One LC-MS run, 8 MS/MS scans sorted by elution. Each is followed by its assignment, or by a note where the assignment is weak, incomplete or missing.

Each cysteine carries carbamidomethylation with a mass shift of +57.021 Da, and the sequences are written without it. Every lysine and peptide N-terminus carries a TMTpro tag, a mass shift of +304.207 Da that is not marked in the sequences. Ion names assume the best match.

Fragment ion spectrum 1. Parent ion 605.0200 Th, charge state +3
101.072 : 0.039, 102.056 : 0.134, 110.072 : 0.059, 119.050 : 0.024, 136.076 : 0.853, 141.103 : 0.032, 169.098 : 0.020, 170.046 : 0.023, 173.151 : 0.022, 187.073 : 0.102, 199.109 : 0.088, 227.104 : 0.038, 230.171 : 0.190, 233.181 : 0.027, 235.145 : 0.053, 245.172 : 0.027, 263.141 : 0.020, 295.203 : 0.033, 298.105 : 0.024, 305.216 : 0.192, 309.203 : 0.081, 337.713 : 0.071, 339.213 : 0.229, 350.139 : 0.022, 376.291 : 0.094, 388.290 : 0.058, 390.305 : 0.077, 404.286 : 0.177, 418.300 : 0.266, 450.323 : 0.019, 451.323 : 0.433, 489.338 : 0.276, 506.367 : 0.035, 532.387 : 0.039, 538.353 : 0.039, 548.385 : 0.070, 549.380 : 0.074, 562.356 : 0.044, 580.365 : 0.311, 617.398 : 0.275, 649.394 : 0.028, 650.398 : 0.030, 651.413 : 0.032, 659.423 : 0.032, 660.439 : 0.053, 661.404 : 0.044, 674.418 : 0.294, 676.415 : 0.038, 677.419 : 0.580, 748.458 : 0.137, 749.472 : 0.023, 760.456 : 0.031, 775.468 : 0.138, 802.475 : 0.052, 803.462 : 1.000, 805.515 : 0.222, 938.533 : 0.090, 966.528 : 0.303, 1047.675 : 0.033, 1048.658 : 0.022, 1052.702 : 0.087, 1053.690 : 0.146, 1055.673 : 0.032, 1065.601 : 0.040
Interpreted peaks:
y1 +K: 451.323
y2 +E: 580.365
y3 +P: 677.419
y3^2: 339.213
y4 +A: 748.458
b1 +L: 418.300
b2 +A: 489.338
b3 +Q: 617.398
b4 +G: 674.418
b5 +E: 803.462
b6 +Y: 966.528
b7 +V: 1065.601
y2-H2O: 562.356
a1: 390.305
a5: 775.468
a6: 938.533
internal AP-CO: 141.103
internal AP: 169.098
internal GE: 187.073
internal PE-CO: 199.109
internal PE: 227.104
internal YV-CO: 235.145
internal YV: 263.141
internal GEY: 350.139
Q immonium: 101.072
E immonium: 102.056
Y immonium: 136.076
tag ion: 305.216
Assignment: LAQGEYVAPEK
Reliability: very high, 99%
Modified residues: only the fixed ones; Elemental formula: C70[13C]14H135N15[15N]4O24; Error: +5.7 ppm; Bond coverage: 10 of 10; Order not fixed by the main ion series: none

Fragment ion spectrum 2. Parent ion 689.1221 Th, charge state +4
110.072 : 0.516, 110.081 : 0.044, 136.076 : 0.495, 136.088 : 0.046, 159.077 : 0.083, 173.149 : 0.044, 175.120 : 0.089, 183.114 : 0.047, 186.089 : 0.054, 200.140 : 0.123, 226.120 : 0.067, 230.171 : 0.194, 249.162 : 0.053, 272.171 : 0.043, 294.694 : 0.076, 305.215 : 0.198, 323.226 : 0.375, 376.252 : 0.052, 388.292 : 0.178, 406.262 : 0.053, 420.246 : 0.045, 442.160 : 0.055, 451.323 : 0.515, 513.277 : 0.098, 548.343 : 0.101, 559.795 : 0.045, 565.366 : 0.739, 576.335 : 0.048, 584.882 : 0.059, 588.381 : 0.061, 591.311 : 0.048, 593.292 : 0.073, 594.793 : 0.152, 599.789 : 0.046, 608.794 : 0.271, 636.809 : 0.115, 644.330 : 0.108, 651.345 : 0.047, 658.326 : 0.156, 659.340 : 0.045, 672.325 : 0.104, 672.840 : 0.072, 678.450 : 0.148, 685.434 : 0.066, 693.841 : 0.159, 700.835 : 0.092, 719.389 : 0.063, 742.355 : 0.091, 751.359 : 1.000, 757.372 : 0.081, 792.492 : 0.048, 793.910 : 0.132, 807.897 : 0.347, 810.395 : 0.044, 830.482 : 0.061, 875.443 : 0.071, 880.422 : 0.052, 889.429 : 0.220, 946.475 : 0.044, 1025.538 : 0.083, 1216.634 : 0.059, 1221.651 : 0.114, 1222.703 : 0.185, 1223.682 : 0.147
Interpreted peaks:
y1 +K: 451.323
y2 +N: 565.366
y3 +I: 678.450
y4 +N: 792.492
b1 +T: 406.262
b10^2: 608.794
b11^2 +V: 658.326
b12^2 +A: 693.841
b13^2 +D: 751.359
b14^2 +I: 807.897
b15^2 +Y: 889.429
y2-NH3: 548.343
b10-H2O^2: 599.789
b13-H2O^2: 742.355
b15-H2O^2: 880.422
internal AS: 159.077
internal AN: 186.089
H immonium: 110.072
Y immonium: 136.076
tag ion: 305.215
Assignment: TGASCPSGGHVADIYLANINK
Reliability: very high, 99%
Modified residues: only the fixed ones; Elemental formula: C107[13C]14H195N29[15N]4O37S; Error: +4.7 ppm; Bond coverage: 11 of 20; Order not fixed by the main ion series: G2-H10, L16-A17

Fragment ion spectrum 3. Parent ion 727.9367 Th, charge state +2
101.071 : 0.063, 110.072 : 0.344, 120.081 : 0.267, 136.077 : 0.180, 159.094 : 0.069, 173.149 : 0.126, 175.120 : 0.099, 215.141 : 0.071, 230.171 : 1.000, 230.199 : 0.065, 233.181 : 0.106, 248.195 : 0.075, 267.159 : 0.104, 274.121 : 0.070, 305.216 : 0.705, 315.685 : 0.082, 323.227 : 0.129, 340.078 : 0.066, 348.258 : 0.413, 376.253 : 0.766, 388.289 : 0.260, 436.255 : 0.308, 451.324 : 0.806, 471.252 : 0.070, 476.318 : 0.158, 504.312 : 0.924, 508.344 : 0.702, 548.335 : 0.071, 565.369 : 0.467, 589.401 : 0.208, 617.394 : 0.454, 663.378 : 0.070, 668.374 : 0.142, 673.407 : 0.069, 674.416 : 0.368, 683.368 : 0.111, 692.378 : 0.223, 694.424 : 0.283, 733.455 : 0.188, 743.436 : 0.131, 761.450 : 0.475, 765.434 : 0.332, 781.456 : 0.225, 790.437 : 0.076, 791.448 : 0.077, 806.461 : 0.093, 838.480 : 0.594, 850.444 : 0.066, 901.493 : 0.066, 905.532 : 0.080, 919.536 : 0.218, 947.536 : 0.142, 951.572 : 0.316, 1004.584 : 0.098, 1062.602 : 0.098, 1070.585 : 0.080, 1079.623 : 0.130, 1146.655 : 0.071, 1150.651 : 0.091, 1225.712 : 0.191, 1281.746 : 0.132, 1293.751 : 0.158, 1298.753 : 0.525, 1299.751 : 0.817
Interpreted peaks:
y1 +K: 451.324
y2 +G: 508.344
y3 +W: 694.424
y4 +S: 781.456
y5 +G: 838.480
y6 +L: 951.572
y7 +Q: 1079.623
b1 +A: 376.253
b2 +Q: 504.312
b3 +L: 617.394
b4 +G: 674.416
b5 +S: 761.450
b6 +W: 947.536
y7-NH3: 1062.602
b5-H2O: 743.436
a1: 348.258
a2: 476.318
a3: 589.401
a5: 733.455
a6: 919.536
internal SW: 274.121
Q immonium: 101.071
W immonium: 159.094
tag ion: 305.216
Assignment: AQLGSWGK
Reliability: very high, 99%
Modified residues: only the fixed ones; Elemental formula: C54[13C]14H109N13[15N]4O17; Error: +3.4 ppm; Bond coverage: 7 of 7; Order not fixed by the main ion series: none

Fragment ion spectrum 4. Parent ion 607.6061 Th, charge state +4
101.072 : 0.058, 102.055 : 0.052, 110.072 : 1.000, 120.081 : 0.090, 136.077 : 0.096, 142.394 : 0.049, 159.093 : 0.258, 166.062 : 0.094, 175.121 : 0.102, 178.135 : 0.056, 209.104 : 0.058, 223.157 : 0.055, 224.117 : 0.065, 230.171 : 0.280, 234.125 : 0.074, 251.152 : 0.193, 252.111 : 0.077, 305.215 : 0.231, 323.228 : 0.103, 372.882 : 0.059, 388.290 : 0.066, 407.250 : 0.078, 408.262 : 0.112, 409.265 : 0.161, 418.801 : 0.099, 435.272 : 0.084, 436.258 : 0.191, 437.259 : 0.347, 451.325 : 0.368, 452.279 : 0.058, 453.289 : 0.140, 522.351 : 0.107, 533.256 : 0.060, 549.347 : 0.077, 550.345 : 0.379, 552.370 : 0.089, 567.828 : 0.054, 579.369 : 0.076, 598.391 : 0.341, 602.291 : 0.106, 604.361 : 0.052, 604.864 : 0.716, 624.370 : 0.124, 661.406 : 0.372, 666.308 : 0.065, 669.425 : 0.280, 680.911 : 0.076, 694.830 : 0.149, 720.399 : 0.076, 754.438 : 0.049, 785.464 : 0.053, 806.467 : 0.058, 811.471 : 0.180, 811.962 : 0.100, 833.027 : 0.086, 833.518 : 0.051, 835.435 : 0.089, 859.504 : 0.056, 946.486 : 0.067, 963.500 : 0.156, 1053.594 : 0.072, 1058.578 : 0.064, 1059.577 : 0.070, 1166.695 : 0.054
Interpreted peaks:
y1 +K: 451.325
y2 +F: 598.391
y3 +A: 669.425
b2^2 +KV: 418.801
b5^2 +EQD: 604.864
b6^2 +L: 661.406
b7^2 +W: 754.438
b8^2 +N: 811.471
internal HA: 209.104
internal NH-CO: 224.117
internal NH: 252.111
Q immonium: 101.072
E immonium: 102.055
H immonium: 110.072
F immonium: 120.081
W immonium: 159.093
tag ion: 305.215
Assignment: KVEQDLWNHAFK
Reliability: very high, 99%
Modified residues: only the fixed ones; Elemental formula: C94[13C]21H178N22[15N]6O28; Error: +2.5 ppm; Bond coverage: 8 of 11; Order not fixed by the main ion series: K1-V2, E3-D5

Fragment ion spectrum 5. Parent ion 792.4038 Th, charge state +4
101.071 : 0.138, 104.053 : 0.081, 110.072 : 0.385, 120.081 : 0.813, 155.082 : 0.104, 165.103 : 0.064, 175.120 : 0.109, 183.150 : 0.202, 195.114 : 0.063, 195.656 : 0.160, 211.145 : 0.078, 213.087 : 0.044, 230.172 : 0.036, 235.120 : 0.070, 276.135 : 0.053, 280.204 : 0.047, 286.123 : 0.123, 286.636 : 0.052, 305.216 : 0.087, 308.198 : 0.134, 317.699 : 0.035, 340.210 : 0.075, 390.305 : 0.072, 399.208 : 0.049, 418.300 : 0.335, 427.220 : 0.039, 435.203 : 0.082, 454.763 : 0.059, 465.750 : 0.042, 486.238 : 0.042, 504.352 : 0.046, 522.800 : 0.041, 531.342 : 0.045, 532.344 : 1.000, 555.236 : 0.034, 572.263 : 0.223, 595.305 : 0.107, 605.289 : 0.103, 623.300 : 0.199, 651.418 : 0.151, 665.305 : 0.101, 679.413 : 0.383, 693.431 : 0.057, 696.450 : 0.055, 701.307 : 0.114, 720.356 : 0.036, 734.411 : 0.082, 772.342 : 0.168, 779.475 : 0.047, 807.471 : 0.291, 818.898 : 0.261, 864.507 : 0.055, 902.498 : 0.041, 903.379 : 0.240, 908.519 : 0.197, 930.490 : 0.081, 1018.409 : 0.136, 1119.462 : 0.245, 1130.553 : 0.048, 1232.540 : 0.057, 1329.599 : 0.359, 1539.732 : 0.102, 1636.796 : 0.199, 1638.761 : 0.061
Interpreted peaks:
y1 +R: 175.120
y3 +ME: 435.203
y4 +H: 572.263
y4^2: 286.636
y5 +E: 701.307
y6 +A: 772.342
y7 +M: 903.379
y8 +D: 1018.409
y9 +T: 1119.462
y10 +I: 1232.540
y11 +P: 1329.599
y11^2: 665.305
y13 +PI: 1539.732
y14 +P: 1636.796
y14^2: 818.898
b1 +I: 418.300
b2 +N: 532.344
b3 +F: 679.413
b4 +Q: 807.471
b5 +T: 908.519
y4-NH3: 555.236
a1: 390.305
a2: 504.352
a3: 651.418
a4: 779.475
internal PG: 155.082
internal PI-CO: 183.150
internal PP: 195.114
internal PI: 211.145
internal HP: 235.120
internal FQ: 276.135
internal PGM: 286.123
internal PPI: 308.198
internal PGML: 399.208
internal PITD: 427.220
internal PGMLS: 486.238
internal PGMLSH: 623.300
Q immonium: 101.071
M immonium: 104.053
H immonium: 110.072
F immonium: 120.081
tag ion: 305.216
Assignment: INFQTPGMLSHPPIPITDMAEHMER
Reliability: very high, 99%
Modified residues: only the fixed ones; Elemental formula: C133[13C]7H221N35[15N]2O40S3; Error: +4.0 ppm; Bond coverage: 17 of 24; Order not fixed by the main ion series: P6-H11, P13-I14, M23-E24

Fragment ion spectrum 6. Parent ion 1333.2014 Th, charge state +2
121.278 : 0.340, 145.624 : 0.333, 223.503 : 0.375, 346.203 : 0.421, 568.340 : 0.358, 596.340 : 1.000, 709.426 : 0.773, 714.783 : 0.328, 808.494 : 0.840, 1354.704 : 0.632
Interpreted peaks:
y12: 1354.704
b3 +YGA: 596.340
b4 +L: 709.426
b5 +V: 808.494
a3: 568.340
Assignment: YGALVICETPEQIANLEEVGR
Reliability: low, 60%
Close rivals: none of these (low, 40%)

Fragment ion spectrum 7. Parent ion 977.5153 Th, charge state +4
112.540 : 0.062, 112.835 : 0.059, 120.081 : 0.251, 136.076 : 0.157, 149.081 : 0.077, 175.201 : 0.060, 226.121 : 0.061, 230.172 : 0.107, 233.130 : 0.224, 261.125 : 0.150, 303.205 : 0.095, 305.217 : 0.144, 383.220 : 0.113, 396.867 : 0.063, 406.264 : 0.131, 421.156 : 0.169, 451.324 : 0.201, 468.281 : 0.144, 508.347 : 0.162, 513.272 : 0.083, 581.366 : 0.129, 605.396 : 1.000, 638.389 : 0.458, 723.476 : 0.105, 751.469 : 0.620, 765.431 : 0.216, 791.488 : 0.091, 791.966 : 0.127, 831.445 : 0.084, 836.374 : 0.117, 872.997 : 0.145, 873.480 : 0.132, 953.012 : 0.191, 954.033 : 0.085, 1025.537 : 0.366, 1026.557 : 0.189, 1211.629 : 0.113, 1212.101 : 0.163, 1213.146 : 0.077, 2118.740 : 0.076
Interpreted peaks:
y1 +K: 451.324
y2 +G: 508.347
y3 +P: 605.396
y3^2: 303.205
y4 +C: 765.431
y4^2: 383.220
y6 +PY: 1025.537
y6^2: 513.272
b1 +Y: 468.281
b2 +L: 581.366
b3 +G: 638.389
b4 +I: 751.469
b10^2: 872.997
b11^2 +C: 953.012
b16^2: 1211.629
a4: 723.476
internal PY-CO: 233.130
internal PY: 261.125
internal PYC: 421.156
F immonium: 120.081
Y immonium: 136.076
tag ion: 305.217
Assignment: YLGIPGDKEYCISSDDLFSLPYCPGK
Reliability: high, 90%
Modified residues: only the fixed ones; Elemental formula: C159[13C]21H275N33[15N]6O52S2; Error: +7.2 ppm; Bond coverage: 12 of 25; Order not fixed by the main ion series: P5-Y10, I12-D16, L17-L20, P21-Y22

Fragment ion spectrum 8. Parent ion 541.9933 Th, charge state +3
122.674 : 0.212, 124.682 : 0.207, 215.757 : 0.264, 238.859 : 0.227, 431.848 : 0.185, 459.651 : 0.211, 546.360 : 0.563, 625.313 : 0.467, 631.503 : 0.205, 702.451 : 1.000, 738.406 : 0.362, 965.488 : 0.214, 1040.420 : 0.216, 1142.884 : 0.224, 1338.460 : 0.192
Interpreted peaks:
y5: 625.313
y6 +L: 738.406
b3 +GLA: 546.360
b5 +VG: 702.451
Assignment: GLAVGIALVMYGR
Reliability: high, 90%
Modified residues: only the fixed ones; Elemental formula: C68[13C]7H127N17[15N]2O18S; Error: +4.8 ppm; Bond coverage: 4 of 12; Order not fixed by the main ion series: G1-A3, V4-G5, I6-A7, V9-R13

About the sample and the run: The biological material was derived from Mus musculus. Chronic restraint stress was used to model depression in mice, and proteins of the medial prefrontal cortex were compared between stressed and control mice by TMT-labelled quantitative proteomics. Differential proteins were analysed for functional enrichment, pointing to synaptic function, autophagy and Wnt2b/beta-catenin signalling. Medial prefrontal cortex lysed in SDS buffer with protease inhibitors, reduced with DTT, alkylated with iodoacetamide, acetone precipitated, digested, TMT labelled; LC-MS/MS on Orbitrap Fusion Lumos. Sample conditions: material: medial prefrontal cortex. enzyme=trypsin. Instrument | Orbitrap Fusion Lumos.